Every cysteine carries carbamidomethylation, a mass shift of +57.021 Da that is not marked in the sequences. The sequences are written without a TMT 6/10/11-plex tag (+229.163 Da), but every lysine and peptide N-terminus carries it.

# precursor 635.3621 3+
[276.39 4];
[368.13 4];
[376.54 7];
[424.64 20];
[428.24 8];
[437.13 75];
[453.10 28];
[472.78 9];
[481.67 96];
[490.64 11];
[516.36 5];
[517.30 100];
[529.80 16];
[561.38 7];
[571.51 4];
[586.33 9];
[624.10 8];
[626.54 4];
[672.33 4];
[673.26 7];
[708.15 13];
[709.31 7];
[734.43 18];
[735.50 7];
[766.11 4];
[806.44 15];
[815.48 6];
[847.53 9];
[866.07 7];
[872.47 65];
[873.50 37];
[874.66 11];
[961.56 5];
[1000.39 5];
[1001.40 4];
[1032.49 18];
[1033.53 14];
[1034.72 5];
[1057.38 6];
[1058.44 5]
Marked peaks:
y(5) 561.38
y(8) +PDV 872.47
y(8)++ 437.13
b(3) +DII 571.51
b(4) +Y 734.43
b(5) +I 847.53
b(7) +GG 961.56
b(8) +A 1032.49
b(11)++ +PDV 672.33
b(12)++ +A 708.15
b(14)-H2O++ or b(14)-NH3++ 806.44
b(4) isotope 735.50
y(8) isotope 873.50
b(8) isotope 1033.53
Interpretation: DIIYIGGAPDVATLTR, probability 99%
Molecular formula: C83[13C]4H143N20[15N]O26
Matched intensity: 42%
Backbone bonds with an ion: 7 of 15
Protein match: Basement membrane-specific heparan sulfate proteoglycan core protein (Hspg2, Q05793)

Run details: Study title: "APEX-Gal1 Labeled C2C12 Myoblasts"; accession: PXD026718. The material is from Mus musculus. The sample: strain: C2C12; material: myoblast cells; treatment: APEX-galectin-1 proximity labeling; extract: streptavidin enrichment of biotinylated proteins. The protein sample was treated with trypsin for digestion. Instrument: Orbitrap Fusion, CID. The fragment scans are low resolution (about ±0.5 m/z).